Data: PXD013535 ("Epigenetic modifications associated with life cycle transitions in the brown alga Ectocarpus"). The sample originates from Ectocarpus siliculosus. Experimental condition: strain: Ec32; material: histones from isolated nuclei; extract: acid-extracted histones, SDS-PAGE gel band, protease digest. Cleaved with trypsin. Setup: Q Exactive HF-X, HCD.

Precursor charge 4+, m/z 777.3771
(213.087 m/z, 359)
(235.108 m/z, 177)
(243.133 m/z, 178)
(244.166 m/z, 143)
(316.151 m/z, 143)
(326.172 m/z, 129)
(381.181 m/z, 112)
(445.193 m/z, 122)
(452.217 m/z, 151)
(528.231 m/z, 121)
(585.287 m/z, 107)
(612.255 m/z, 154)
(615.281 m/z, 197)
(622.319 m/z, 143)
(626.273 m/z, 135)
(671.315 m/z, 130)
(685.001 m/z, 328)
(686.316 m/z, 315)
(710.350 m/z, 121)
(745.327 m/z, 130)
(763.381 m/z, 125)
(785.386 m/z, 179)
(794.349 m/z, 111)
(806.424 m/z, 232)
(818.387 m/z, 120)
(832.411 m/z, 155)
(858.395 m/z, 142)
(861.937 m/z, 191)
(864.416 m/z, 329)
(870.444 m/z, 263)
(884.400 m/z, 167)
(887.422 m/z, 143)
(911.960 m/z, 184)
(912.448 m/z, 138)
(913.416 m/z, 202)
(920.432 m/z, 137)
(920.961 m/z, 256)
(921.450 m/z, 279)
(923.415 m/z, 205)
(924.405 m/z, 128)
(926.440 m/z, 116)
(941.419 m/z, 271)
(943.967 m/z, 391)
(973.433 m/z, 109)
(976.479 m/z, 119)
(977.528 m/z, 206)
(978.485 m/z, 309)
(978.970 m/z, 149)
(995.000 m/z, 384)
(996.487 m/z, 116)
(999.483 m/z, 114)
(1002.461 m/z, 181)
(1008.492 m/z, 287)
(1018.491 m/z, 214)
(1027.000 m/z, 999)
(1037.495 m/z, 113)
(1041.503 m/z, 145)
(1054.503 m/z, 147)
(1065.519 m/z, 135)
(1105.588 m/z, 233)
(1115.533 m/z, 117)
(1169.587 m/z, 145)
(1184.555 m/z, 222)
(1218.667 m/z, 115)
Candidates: {"VTQGC(+71.04)FSFLPDLSDDQIKQQVAYAM(+15.99)SK": 0.65, "anything else": 0.35}
Peak annotations: 213.087 internal-PD, 235.108 internal-FS, 316.151 internal-DLS, 326.172 internal-LPD, 381.181 y3, 452.217 y4, 528.231 internal-PDLSD, 615.281 y5, 622.319 y6-CH4SO, 685.001 y18^3, 686.316 y6, 763.381 y13^2, 785.386 y7, 794.349 b7, 864.416 y15^2, 911.960 y16-H2O^2, 912.448 y16-NH3^2, 920.961 y16^2, 923.415 b8-H2O, 941.419 b8, 995.000 y18-CH4SO^2, 1018.491 y18-NH3^2, 1027.000 y18^2, 1041.503 y9, 1054.503 b9, 1169.587 y10